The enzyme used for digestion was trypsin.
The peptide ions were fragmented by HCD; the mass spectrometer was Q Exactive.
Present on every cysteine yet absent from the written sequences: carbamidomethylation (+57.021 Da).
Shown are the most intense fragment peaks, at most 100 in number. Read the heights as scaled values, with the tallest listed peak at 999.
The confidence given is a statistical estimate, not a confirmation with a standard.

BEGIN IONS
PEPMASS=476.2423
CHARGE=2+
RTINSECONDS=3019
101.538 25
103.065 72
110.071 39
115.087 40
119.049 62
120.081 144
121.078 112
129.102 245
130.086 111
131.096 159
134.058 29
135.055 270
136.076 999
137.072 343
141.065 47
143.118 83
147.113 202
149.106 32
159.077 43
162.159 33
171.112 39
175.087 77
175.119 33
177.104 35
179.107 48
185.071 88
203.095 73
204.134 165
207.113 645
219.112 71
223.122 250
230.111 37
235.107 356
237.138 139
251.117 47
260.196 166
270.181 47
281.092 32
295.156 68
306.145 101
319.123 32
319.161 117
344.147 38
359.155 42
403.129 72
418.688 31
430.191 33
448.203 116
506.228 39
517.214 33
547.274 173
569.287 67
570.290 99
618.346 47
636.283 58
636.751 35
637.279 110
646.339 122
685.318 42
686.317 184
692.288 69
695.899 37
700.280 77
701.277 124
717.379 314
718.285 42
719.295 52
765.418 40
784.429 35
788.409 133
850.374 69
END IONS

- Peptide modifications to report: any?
  None to report.

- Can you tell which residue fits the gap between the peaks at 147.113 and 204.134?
  Gap of 57.021 observed, consistent with residue mass 57.021 for glycine (G).

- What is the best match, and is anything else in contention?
  1. YAAVVEDGK - 99%

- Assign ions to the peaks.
  129.102 (y1-H2O+); 130.086 (y1-NH3+); 136.076 (Imm-Y); 143.118 (internal AV-CO); 147.113 (y1+); 171.112 (internal AV); 204.134 (y2+); 207.113 (a2+); 235.107 (b2+); 270.181 (internal AVV); 306.145 (b3+); 319.161 (y3+); 344.147 (internal VED); 430.191 (y4-H2O+); 448.203 (y4+); 547.274 (y5+); 646.339 (y6+); 717.379 (y7+); 788.409 (y8+)

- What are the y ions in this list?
  y1, y2, y3, y4, y5, y6, y7 and y8.

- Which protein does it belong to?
  Glutaredoxin-dependent peroxiredoxin (LOC112289125, A9RW02), residues 165 to 173.